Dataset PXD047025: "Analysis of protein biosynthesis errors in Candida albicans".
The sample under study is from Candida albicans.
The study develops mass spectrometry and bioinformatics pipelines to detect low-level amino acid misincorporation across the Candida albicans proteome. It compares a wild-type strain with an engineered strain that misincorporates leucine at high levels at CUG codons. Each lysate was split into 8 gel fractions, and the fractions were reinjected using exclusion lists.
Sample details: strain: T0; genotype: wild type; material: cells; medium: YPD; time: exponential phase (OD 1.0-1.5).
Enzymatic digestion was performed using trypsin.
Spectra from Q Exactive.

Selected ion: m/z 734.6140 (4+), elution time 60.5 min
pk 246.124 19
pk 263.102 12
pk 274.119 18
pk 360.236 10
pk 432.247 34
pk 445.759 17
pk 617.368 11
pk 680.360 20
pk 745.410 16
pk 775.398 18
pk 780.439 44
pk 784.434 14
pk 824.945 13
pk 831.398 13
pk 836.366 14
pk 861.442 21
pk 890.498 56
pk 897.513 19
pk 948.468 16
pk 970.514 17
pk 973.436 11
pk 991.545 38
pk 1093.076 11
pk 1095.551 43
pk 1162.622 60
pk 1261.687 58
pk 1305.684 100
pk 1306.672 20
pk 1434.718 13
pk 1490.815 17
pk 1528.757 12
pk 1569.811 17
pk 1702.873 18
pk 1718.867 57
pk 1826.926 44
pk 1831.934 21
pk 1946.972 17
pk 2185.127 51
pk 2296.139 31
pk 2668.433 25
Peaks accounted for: 246.124 a_2 | 274.119 b_2 | 360.236 y_2 | 617.368 y_4 | 861.442 y_6 | 948.468 y_7 | 1095.551 y_8 | 1305.684 y_10 | 1434.718 y_11 | 1718.867 y_14 | 1831.934 y_15 | 1946.972 y_16
Matches:
* SWPTTESTVDLGLNEPIFSDEKEK[Carbamidomethyl]R: 25%
* SWPTTESTVDLGLNEPIFSDEK[Carbamidomethyl]EKR: 10%
The site of the modification is ambiguous.
Precursor neutral mass: 2934.427 Da